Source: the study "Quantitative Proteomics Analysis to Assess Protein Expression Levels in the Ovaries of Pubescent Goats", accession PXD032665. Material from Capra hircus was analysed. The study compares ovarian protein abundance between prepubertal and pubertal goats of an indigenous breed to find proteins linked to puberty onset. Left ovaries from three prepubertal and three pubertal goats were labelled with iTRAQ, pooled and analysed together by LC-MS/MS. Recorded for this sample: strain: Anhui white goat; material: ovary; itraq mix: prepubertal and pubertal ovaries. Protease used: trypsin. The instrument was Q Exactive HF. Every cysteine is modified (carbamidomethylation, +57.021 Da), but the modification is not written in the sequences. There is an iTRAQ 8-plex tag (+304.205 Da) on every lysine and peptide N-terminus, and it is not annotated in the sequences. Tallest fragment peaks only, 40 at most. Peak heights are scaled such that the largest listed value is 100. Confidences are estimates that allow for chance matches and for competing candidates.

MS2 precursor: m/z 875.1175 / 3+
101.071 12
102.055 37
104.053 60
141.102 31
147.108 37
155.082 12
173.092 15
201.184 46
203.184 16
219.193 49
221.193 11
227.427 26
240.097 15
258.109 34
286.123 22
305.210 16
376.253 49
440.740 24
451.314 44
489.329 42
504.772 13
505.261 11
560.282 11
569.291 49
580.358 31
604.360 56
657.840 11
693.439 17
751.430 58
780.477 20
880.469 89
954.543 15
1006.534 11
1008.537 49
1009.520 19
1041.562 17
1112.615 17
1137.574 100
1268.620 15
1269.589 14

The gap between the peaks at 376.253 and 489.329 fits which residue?
The match is leucine or isoleucine (L/I): gap 113.076, residue mass 113.084.

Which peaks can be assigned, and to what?
y1 (451.314), y2 (580.358), y3 (693.439), y4 (780.477), y6 (954.543), y7 (1041.562), y8 (1112.615), b1 (376.253), b2 (489.329), b3 (604.360), b4 (751.430), b5 (880.469), b6 (1008.537), b7 (1137.574), b8 (1268.620), internal-AT-H2O (155.082), internal-AT (173.092), internal-EQ-H2O (240.097), internal-EQ (258.109), Imm-Q (101.071), Imm-E (102.055), Imm-M (104.053)

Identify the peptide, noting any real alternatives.
1) ALDFEQEMATAASSSSLEK: 0.99

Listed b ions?
b1, b2, b3, b4, b5, b6, b7 and b8.

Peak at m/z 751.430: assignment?
The ion at m/z 751.430 is b4, corresponding to the first 4 residues (ALDF), charge 1+.